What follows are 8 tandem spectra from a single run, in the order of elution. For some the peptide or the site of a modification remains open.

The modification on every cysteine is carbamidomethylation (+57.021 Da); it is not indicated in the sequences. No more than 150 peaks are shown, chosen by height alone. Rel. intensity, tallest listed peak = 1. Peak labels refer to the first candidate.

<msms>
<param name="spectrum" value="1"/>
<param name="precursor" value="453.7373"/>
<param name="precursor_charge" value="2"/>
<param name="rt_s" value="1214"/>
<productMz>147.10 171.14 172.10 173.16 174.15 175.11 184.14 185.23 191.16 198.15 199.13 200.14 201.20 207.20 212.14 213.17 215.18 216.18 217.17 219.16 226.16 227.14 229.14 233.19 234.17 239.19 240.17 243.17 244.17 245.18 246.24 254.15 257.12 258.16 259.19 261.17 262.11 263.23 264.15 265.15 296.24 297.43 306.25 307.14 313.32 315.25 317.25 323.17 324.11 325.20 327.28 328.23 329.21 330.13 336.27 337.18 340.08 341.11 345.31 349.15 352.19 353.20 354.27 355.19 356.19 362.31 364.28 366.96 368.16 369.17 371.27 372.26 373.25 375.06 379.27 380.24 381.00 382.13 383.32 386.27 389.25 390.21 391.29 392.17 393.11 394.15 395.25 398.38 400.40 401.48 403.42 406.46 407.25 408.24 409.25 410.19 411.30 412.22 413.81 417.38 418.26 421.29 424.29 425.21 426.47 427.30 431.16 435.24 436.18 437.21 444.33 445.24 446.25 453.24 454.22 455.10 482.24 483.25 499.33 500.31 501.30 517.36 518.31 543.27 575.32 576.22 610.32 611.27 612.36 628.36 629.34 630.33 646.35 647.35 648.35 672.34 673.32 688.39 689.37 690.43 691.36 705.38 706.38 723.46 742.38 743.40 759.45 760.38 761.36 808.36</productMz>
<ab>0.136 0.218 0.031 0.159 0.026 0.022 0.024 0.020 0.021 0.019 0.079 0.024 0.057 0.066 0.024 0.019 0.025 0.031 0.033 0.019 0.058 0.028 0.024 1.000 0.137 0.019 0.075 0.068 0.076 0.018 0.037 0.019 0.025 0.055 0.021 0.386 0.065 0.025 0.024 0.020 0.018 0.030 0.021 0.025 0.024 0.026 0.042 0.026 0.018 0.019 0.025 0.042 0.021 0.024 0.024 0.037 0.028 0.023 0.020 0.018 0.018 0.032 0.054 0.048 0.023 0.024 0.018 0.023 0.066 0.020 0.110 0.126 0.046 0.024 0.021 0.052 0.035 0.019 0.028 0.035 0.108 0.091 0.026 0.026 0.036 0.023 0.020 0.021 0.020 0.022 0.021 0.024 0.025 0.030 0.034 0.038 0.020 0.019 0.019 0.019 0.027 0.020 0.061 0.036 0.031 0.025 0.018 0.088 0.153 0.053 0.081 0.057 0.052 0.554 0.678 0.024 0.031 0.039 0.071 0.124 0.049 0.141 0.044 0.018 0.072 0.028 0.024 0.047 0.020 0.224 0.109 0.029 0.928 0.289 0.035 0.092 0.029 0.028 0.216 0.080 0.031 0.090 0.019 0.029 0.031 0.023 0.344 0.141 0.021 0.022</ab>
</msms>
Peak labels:
147.10,y1 +K
389.25,y3 +QN
517.36,y4 +Q
646.35,y5 +E
759.45,y6 +L
390.21,b3 +FLE
371.27,y3-H2O
233.19,a2
261.17,y2 or b2
372.26,b3-H2O or y3-NH3
500.31,b4-H2O or y4-NH3
628.36,b5-H2O or y5-H2O
391.29,b3+i
647.35,y5+i
Proposed peptide: FLEQQNK - 90%
Molecular formula: C40H63N11O13 | Explained intensity: 38% | Observed mass: 905.460 Da

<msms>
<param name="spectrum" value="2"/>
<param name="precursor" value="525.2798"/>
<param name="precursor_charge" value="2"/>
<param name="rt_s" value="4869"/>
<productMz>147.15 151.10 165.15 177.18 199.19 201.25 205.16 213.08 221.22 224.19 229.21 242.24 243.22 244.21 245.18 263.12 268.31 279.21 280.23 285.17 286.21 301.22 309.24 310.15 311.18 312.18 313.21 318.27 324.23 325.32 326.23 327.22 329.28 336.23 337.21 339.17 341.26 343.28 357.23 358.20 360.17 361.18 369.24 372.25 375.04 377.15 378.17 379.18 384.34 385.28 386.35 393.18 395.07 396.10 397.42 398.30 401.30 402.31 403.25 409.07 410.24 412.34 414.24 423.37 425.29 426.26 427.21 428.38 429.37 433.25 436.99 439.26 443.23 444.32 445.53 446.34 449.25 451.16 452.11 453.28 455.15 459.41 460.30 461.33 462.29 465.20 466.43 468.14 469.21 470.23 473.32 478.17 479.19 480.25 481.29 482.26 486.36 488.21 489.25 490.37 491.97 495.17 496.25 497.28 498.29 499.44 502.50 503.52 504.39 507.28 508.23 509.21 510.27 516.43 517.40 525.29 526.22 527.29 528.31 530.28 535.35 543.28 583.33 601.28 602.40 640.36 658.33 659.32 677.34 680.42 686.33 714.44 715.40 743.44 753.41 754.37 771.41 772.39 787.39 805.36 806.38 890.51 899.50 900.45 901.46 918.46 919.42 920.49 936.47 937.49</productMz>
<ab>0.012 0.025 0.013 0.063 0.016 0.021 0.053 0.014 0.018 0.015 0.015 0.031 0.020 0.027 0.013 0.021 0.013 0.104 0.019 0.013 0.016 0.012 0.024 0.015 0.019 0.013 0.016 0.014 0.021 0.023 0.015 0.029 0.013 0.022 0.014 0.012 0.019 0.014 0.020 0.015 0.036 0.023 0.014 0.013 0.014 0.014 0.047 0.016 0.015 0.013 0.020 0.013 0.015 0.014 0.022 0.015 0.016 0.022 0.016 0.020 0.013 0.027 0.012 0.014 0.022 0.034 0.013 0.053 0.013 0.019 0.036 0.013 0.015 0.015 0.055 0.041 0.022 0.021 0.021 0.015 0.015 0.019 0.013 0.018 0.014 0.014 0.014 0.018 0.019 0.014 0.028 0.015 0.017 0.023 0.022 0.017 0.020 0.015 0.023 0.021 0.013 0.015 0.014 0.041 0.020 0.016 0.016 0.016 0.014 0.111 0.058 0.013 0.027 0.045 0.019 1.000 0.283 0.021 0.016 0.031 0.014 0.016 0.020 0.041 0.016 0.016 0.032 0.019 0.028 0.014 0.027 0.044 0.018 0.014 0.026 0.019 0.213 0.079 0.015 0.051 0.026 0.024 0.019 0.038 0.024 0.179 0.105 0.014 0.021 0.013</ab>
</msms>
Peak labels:
279.21,y2 +FL
336.23,y3 +G
449.25,y4 +L
936.47,y8
242.24,b2 +LK
357.23,b3 +D
486.36,b4 +E
601.28,b5 +D
714.44,b6 +L
771.41,b7 +G
918.46,b8 +F
224.19,b2-H2O
339.17,b3-H2O
583.33,b5-H2O
753.41,b7-H2O
900.45,b8-H2O
329.28,a3
516.43,prec-H2O^2
602.40,b5+i
715.40,b6+i
772.39,b7+i
937.49,y8+i
Proposed peptide: LKDEDLGFL - 95%
Molecular formula: C48H76N10O16 | Explained intensity: 20% | Observed mass: 1048.545 Da

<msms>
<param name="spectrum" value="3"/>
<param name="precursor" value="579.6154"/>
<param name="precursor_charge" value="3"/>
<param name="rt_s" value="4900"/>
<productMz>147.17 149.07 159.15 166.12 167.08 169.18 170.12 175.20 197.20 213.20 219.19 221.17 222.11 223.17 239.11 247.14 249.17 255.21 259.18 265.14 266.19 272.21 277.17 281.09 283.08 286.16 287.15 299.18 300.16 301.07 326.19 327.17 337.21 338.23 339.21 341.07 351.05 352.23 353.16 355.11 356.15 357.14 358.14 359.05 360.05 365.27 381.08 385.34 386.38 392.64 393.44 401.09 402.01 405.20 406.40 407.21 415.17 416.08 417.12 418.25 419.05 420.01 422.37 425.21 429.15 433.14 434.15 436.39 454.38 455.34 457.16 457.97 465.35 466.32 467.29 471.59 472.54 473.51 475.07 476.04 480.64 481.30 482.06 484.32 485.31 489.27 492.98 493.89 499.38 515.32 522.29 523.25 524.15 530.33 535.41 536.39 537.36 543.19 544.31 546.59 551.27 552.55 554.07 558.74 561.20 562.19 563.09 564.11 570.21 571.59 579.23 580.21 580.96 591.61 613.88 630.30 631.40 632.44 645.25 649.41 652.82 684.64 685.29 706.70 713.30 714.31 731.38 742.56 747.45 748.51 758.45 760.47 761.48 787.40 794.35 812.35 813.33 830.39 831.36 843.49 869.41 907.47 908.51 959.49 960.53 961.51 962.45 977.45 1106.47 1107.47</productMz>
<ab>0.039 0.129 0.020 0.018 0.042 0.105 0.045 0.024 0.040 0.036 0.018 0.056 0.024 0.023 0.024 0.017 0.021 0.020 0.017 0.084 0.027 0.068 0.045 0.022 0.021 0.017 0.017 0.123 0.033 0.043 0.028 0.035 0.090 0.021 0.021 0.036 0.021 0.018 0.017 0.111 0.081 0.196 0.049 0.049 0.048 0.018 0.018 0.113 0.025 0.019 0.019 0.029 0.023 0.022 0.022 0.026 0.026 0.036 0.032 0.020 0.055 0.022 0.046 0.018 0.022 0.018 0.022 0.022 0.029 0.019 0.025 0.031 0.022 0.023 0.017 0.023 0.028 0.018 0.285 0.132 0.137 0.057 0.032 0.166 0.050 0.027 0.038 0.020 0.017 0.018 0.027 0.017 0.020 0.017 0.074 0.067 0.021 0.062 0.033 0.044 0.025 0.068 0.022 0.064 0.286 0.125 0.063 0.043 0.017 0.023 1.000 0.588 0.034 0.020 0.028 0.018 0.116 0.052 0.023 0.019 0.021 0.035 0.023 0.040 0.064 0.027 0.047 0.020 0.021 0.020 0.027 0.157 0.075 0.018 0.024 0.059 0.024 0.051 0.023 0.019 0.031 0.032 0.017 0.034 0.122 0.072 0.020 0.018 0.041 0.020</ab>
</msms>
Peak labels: no ion series assigned
Proposed peptide: no peptide assigned
Observed mass: 1735.824 Da

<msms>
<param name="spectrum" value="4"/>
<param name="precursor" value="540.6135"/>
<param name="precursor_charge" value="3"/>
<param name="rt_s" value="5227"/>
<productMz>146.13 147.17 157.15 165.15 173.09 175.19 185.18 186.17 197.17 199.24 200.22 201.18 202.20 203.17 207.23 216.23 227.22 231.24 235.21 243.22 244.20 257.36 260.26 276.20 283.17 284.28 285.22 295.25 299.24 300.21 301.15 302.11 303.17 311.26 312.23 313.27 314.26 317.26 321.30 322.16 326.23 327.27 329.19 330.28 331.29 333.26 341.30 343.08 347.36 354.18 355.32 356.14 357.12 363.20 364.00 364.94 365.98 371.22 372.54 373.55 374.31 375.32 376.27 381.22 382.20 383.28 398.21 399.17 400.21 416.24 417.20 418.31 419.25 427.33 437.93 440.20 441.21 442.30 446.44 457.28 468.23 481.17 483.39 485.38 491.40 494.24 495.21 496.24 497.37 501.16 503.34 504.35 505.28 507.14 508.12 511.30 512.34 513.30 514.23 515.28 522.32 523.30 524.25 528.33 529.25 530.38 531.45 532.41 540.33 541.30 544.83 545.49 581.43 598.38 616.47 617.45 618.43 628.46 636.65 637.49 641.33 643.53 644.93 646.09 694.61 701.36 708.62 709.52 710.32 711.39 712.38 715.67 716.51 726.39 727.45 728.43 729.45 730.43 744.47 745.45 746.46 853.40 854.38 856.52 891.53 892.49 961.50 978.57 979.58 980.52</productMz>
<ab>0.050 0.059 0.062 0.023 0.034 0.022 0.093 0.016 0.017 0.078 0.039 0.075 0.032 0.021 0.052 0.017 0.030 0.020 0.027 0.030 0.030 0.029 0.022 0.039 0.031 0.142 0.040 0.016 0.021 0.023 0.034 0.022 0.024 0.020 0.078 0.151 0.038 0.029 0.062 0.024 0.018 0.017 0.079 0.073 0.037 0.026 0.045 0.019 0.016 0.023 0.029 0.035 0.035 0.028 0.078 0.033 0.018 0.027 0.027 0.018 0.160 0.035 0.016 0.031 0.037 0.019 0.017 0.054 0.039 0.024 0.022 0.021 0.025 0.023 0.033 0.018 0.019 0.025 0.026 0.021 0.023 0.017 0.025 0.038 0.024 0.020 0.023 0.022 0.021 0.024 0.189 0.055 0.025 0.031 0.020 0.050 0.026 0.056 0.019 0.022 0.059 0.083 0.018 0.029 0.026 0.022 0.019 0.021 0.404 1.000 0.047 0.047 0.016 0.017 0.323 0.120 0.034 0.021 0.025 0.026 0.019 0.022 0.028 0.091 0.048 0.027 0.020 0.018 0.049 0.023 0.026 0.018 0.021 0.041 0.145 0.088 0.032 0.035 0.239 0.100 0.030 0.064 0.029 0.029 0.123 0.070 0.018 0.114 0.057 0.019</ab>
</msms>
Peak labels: no ion series assigned
Proposed peptide: none found
Observed mass: 1618.819 Da

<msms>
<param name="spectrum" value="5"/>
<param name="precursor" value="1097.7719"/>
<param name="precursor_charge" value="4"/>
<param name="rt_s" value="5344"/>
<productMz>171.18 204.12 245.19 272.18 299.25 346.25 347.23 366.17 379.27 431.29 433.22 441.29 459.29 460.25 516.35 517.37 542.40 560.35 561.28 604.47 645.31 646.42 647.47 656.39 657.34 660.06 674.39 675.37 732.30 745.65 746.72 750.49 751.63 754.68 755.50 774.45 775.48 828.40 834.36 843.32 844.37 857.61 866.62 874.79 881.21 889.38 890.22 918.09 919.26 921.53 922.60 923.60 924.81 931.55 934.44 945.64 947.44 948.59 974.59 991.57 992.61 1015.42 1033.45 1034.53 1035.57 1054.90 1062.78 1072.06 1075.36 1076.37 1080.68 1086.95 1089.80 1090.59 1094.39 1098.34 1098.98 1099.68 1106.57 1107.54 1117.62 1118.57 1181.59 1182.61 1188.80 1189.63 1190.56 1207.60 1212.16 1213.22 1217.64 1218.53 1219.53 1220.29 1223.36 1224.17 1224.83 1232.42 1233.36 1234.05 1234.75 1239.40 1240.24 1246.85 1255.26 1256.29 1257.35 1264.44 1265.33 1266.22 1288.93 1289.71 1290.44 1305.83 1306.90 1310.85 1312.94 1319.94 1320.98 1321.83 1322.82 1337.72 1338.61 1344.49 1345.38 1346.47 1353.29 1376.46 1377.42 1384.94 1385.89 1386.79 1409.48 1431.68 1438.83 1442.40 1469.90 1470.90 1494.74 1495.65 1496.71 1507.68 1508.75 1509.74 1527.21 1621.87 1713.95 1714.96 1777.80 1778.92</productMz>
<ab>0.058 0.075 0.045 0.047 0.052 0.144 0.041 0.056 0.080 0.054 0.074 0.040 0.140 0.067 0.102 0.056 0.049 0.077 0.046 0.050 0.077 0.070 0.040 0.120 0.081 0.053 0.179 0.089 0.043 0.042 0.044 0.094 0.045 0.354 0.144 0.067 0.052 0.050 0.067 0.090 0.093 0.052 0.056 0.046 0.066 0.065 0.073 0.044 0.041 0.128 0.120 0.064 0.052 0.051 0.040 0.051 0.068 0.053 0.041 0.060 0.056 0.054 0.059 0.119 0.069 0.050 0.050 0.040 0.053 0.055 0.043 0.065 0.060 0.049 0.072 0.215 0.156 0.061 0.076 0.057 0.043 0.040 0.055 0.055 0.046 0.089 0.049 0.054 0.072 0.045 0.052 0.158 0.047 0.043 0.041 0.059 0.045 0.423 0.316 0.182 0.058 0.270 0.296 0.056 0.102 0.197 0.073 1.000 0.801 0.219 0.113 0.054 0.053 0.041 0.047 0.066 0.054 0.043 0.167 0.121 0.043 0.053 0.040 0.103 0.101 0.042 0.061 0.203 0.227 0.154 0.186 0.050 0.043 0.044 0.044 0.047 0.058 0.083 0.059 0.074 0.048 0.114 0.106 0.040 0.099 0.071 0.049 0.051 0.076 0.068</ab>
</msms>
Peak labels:
379.27,y3 +GFR
516.35,y4 +H
645.31,y5 +E
774.45,y6 +E
921.53,y7 +F
1034.53,y8 +I
1181.59,y9 +M[Oxidation]
1494.74,y12 +GQQ
1777.80,y15 +PSV
1264.44,y22^2
843.32,y22^3
1320.98,y23^2 +L
1384.94,y24^2 +Q
1469.90,y26^2 +GI
1527.21,y27^2 +N
1239.40,y33^3
346.25,b3 +TPF
459.29,b4 +I
560.35,b5 +T
674.39,b6 +N
828.40,b8 +PG
991.57,b9 +Y
1106.57,b10 +D
1207.60,b11 +T
1507.68,b14 +ENG
754.68,b14^2
1255.26,y22-H2O^2
441.29,b4-H2O
656.39,b6-H2O
1189.63,b11-H2O
171.18,a2
675.37,b6+i
1035.57,y8+i
1107.54,b10+i
1508.75,b14+i
1778.92,y15+i
Proposed peptide: TPFITNPGYDTENGIQLPGTTHQQPSVGQQM[Oxidation]IFEEHGFR - 99%
Molecular formula: C193H287N53O63S | Explained intensity: 33% | Observed mass: 4387.058 Da

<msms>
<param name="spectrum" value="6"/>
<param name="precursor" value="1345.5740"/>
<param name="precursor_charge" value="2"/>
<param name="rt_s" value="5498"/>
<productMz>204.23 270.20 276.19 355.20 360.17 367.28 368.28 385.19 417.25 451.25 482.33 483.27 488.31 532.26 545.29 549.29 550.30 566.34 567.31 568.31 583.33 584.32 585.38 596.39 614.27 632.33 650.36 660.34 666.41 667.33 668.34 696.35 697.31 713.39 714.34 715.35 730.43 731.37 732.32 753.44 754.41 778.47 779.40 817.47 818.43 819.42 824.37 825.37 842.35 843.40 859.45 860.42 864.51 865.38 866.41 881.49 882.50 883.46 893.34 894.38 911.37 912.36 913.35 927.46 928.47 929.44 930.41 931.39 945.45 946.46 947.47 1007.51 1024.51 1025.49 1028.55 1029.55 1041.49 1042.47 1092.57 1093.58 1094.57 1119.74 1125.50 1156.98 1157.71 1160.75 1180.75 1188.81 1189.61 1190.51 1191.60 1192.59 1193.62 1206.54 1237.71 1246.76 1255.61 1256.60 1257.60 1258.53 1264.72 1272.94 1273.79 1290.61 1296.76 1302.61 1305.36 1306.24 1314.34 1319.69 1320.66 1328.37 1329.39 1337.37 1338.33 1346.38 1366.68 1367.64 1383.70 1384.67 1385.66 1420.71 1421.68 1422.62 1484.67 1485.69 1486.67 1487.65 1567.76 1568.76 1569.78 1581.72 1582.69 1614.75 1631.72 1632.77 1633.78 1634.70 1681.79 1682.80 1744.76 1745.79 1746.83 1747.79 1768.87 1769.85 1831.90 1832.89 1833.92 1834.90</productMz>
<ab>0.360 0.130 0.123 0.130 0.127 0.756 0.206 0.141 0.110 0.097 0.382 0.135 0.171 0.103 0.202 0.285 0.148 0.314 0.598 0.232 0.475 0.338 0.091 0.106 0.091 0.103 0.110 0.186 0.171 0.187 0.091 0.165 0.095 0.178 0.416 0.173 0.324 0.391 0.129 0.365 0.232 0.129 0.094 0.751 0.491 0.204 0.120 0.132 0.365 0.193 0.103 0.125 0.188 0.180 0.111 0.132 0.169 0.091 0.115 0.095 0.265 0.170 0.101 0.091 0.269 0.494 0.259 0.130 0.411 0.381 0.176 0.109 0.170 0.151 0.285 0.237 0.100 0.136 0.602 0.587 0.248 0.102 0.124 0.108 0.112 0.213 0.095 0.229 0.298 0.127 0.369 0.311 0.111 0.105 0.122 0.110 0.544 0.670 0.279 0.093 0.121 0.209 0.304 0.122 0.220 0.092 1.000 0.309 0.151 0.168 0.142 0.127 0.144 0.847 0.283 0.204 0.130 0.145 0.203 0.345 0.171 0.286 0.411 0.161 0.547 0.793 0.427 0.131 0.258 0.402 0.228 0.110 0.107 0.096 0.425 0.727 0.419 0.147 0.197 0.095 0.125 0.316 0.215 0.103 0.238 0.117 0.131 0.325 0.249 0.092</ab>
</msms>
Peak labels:
204.23,y2 +GK
367.28,y3 +Y
482.33,y4 +D
583.33,y5 +T
730.43,y6 +M[Oxidation]
817.47,y7 +S
945.45,y8 +Q
1092.57,y9 +F
1255.61,y10 +Y
1383.70,y11 +Q
1484.67,y12 +T
1631.72,y13 +F
1744.76,y14 +L
1831.90,y15 +S
1188.81,y20^2
731.37,b7
859.45,b8 +Q
1206.54,b11 +SLF
1745.79,b15
927.46,y8-H2O
1366.68,y11-NH3
1614.75,y13-NH3
355.20,b4-NH3
451.25,b5-H2O
566.34,b6-H2O
567.31,b6-NH3
714.34,b7-NH3
842.35,b8-NH3
929.44,b9-NH3
1041.49,b10-H2O
1042.47,b10-NH3
1189.61,b11-NH3
1290.61,b12-NH3
1581.72,b14-NH3
713.39,y6-NH3 or b7-H2O
928.47,b9-H2O or y8-NH3
368.28,y3+i
483.27,y4+i
568.31,b6-NH3+i
715.35,b7-NH3+i
732.32,b7+i
818.43,y7+i
843.40,b8-NH3+i
930.41,b9-NH3+i
1190.51,b11-NH3+i
1582.69,b14-NH3+i
1746.83,b15+i
Proposed peptide: QADGPDM[Oxidation]QSLFTQYFQSM[Oxidation]TDYGK - 99%
Molecular formula: C116H168N28O42S2 | Explained intensity: 37% | Observed mass: 2689.133 Da

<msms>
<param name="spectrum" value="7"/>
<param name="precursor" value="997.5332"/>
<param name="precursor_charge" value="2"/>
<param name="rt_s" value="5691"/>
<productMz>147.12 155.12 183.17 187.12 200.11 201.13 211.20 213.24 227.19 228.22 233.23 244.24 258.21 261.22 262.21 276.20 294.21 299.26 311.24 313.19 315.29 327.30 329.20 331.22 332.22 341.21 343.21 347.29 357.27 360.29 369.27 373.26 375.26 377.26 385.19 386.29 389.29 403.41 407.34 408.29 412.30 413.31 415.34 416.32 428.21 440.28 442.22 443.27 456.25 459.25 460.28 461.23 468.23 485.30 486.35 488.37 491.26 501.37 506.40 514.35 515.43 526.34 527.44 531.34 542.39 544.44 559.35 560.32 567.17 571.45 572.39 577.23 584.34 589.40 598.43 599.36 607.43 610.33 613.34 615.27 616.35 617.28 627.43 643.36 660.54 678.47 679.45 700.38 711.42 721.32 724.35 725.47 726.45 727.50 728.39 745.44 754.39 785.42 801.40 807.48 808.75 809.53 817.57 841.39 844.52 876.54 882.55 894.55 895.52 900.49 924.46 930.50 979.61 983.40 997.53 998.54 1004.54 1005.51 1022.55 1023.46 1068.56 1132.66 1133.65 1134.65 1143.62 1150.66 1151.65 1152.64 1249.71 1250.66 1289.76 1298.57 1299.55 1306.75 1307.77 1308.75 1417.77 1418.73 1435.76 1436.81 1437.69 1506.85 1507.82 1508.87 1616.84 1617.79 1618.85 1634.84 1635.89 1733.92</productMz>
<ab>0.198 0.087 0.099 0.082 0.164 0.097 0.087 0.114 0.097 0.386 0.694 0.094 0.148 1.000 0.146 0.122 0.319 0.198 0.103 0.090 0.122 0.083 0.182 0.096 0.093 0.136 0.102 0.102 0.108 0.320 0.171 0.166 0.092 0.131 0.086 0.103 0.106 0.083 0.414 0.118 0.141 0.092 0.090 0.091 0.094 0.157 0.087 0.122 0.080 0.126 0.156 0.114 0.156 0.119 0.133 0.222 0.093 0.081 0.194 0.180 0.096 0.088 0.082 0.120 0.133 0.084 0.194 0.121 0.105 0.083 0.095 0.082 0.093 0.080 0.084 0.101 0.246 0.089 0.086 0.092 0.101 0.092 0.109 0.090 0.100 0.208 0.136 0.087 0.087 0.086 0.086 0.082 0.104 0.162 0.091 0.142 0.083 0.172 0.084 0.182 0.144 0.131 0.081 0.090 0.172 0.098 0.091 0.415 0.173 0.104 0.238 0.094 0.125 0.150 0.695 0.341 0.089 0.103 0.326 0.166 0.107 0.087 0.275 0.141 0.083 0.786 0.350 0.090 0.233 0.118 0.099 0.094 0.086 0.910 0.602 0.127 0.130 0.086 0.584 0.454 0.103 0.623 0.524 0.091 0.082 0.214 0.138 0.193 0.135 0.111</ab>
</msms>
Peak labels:
147.12,y1 +K
294.21,y2 +F
407.34,y3 +L
506.40,y4 +V
607.43,y5 +T
678.47,y6 +A
807.48,y7 +E
894.55,y8 +S
1022.55,y9 +Q
1150.66,y10 +Q
1249.71,y11 +V
1306.75,y12 +G
1435.76,y13 +E
1506.85,y14 +A
1634.84,y15 +Q
1733.92,y16 +V
261.22,b2 +FL
360.29,b3 +V
488.37,b4 +Q
559.35,b5 +A
745.44,b7 +EG
844.52,b8 +V
276.20,y2-H2O
389.29,y3-H2O
589.40,y5-H2O
876.54,y8-H2O
1004.54,y9-H2O
1132.66,y10-H2O
1133.65,y10-NH3
1289.76,y12-NH3
1417.77,y13-H2O
1616.84,y15-H2O
542.39,b5-NH3
727.50,b7-H2O
233.23,a2
531.34,a5
408.29,y3+i
895.52,y8+i
1023.46,y9+i
1134.65,y10-NH3+i
1151.65,y10+i
1250.66,y11+i
1307.77,y12+i
1436.81,y13+i
1507.82,y14+i
1635.89,y15+i
Proposed peptide: FLVQAEGVQQSEATVLFK - 99%
Molecular formula: C91H144N22O28 | Explained intensity: 51% | Observed mass: 1993.052 Da

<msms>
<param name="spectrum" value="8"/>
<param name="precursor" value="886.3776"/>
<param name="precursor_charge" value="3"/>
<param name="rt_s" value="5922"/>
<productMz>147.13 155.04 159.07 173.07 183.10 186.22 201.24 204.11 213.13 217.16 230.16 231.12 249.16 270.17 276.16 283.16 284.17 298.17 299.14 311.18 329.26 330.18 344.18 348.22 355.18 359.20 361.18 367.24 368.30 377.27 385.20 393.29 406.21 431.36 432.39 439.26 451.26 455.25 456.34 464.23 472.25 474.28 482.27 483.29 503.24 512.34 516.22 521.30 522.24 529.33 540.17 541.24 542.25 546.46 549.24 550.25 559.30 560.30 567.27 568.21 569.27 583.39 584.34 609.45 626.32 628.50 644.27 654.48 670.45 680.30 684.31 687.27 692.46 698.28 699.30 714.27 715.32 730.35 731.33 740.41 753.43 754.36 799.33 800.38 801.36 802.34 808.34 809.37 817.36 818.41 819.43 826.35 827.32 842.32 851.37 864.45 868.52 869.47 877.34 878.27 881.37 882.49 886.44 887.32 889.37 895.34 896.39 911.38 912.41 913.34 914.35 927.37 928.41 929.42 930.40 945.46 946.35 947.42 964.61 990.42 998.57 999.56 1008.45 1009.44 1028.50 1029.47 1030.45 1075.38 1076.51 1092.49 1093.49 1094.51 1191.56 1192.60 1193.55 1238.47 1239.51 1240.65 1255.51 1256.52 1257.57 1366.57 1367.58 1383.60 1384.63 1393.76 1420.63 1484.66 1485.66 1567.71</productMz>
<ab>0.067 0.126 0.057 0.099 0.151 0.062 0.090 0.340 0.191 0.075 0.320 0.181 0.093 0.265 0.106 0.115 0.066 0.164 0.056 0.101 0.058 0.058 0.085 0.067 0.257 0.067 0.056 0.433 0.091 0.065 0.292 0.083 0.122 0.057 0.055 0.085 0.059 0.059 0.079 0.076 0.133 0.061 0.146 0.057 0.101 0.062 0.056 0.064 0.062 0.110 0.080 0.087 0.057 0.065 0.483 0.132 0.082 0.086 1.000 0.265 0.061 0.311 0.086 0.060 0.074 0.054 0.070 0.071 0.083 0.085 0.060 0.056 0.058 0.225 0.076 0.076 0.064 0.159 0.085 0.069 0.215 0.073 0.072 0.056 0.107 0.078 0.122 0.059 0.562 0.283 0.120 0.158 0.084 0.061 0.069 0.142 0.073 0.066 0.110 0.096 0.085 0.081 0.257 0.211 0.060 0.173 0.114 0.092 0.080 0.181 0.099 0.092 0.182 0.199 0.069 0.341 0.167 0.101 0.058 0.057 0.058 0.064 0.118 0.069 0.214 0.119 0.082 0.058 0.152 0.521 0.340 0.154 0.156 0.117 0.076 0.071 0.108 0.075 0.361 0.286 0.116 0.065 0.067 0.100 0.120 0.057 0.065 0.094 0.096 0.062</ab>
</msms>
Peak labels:
147.13,y1 +K
204.11,y2 +G
367.24,y3 +Y
482.27,y4 +D
583.39,y5 +T
730.35,y6 +M[Oxidation]
817.36,y7 +S
945.46,y8 +Q
1092.49,y9 +F
1255.51,y10 +Y
1383.60,y11 +Q
692.46,y11^2
1484.66,y12 +T
183.10,b2 +[Gln->pyro-Glu]-QA
298.17,b3 +D
355.18,b4 +G
567.27,b6 +PD
698.28,b7 +M
826.35,b8 +Q
913.34,b9 +S
964.61,b17^2
186.22,y2-H2O
464.23,y4-H2O
799.33,y7-H2O
928.41,y8-NH3
1366.57,y11-NH3
549.24,b6-H2O
680.30,b7-H2O
808.34,b8-H2O
895.34,b9-H2O
1008.45,b10-H2O
1384.63,b13-H2O
155.04,a2
270.17,a3
368.30,y3+i
483.29,y4+i
568.21,b6+i
584.34,y5+i
699.30,b7+i
731.33,y6+i
818.41,y7+i
827.32,b8+i
914.35,b9+i
946.35,y8+i
1093.49,y9+i
1256.52,y10+i
1367.58,y11-NH3+i
1485.66,y12+i
Proposed peptide: [Gln->pyro-Glu]-QADGPDMQSLFTQYFQSM[Oxidation]TDYGK - 99%
Molecular formula: C116H165N27O41S2 | Explained intensity: 50% | Observed mass: 2656.111 Da

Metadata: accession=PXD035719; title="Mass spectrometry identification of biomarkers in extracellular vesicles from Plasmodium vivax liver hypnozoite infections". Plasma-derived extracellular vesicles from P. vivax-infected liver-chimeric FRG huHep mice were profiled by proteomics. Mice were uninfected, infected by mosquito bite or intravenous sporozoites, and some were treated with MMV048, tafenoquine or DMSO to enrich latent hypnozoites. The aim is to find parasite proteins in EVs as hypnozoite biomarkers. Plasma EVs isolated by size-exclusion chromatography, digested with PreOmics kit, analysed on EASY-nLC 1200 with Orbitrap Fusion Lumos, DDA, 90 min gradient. The sample: material: plasma extracellular vesicles. Digested with trypsin. Recorded with HCD fragmentation (instrument: Orbitrap Fusion Lumos). Fragment m/z values are accurate only to about 0.5.